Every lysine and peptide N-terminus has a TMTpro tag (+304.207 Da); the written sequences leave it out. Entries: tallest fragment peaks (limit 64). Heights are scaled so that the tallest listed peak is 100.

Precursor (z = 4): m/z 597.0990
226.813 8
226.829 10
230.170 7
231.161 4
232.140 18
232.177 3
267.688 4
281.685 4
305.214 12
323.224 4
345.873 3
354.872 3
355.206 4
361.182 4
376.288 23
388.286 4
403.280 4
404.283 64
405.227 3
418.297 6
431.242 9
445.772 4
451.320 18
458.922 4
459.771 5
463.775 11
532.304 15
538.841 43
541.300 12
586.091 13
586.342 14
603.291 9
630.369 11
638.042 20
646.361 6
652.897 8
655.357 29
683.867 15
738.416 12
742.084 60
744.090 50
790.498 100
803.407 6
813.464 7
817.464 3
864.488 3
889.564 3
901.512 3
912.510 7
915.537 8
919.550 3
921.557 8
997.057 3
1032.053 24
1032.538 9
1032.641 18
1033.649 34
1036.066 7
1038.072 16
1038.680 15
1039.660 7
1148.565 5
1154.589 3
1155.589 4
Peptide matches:
  RTPTGTYIDGIKLEGR	0.99
PTMs: only the fixed ones
Chemical formula: C93[13C]14H179N25[15N]4O31
Theoretical neutral mass: 2384.3673 Da
Intensity explained: 22%
Protein: Uncharacterized protein (Bd2436, Q6MKF8)
Taxon: Bdellovibrio bacteriovorus
Precursor neutral mass: 2384.367 Da
Labelled peaks: 231.16 b1^2 | 232.14 y2 | 281.69 b2^2 | 305.21 cleaved tag | 361.18 y3 | 459.77 b6^2 | 538.84 y7^2 | 541.30 b7^2 | 638.04 b12^3 | 652.90 y9^2 | 655.36 b9^2 | 683.87 b10^2 | 813.46 y12^2 | 901.51 b6-NH3 | 912.51 y14^2

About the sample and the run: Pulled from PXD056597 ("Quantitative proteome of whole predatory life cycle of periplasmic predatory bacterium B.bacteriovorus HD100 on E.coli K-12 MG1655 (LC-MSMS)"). The origin of the sample is Bdellovibrio bacteriovorus HD100. The sample: strain: HD100 and K-12 MG1655; material: cell pellet; genotype: wild type; medium: Ca/HEPES buffer. Proteins were proteolysed with trypsin. The experiment used Orbitrap Fusion Lumos as its mass spectrometer.